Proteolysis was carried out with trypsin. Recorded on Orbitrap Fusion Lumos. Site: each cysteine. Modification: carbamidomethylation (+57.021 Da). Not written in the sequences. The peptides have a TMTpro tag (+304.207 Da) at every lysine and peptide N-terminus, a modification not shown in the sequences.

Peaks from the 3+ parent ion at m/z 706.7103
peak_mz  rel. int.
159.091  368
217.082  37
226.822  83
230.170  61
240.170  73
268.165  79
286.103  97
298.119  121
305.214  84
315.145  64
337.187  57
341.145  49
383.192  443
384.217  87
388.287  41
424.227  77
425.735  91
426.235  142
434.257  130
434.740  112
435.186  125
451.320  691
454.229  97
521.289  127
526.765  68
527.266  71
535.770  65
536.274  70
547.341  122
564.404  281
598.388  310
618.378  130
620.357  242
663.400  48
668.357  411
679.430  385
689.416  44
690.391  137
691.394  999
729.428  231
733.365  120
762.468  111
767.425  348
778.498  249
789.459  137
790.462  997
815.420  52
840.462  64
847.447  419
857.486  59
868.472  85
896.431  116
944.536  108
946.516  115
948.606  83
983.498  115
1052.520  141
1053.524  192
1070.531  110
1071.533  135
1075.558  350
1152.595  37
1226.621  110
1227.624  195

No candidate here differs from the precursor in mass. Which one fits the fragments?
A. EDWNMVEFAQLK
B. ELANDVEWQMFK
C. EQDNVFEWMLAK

Answer B: ELANDVEWQMFK.

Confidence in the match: almost certain
Fragment annotation: imm W (159.091), cleaved tag (305.214), b1 (434.257), y1 (451.320), b2 (547.341), y2 (598.388), b3 (618.378), y3 (729.428), y4-NH3 (840.462), b5 (847.447), y4 (857.486), b6 (946.516), b7 (1075.558)
Likely also present: FTDVTDSVGIVDLK, charge 3, m/z 706.40; its peaks: y2 (564.404), b3 (668.357), y3 (679.430), b4 (767.425), y4 (778.498), b5 (868.472), y6 (948.606), b6 (983.498), b7 (1070.531), b9 (1226.621)